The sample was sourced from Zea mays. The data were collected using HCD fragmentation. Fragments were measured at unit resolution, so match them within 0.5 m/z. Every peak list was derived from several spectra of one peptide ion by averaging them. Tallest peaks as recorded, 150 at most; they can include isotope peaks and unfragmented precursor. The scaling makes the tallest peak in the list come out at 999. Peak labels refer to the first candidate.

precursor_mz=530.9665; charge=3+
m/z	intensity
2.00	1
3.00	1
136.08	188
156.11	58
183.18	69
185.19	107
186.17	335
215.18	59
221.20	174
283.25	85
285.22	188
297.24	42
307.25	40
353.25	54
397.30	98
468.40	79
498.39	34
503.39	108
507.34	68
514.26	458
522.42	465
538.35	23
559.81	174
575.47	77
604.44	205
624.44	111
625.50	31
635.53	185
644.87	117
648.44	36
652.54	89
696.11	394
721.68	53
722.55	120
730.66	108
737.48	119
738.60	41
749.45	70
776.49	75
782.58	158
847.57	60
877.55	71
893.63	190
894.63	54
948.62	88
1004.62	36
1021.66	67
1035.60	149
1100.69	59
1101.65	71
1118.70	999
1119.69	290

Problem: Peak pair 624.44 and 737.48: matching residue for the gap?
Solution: Difference 113.04, in line with leucine or isoleucine (L/I) (residue mass 113.08).

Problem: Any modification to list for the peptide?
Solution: Nope.

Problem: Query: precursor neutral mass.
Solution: Evaluating 3 × (m/z − 1.00728) gives 1589.878 Da.

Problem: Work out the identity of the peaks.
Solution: 397.30 is y3 +SYK, 624.44 is y5 +NL, 737.48 is y6 +L, 893.63 is y8 +GV, 1021.66 is y9 +Q, 1118.70 is y10 +P, 559.81 is y10^2, 652.54 is y12^2 +GK, 696.11 is y13^2 +S, 1004.62 is y9-17, 1100.69 is y10-18, 1101.65 is y10-17, 730.66 is y14-18^2, 183.18 is b2-18, 136.08 is immonium Y, 625.50 is y5 isotope, 738.60 is y6 isotope, 894.63 is y8 isotope, 1119.69 is y10 isotope

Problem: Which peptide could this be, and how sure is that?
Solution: ISSGKPQGVLNLSYK
Confidence in the match: 0.99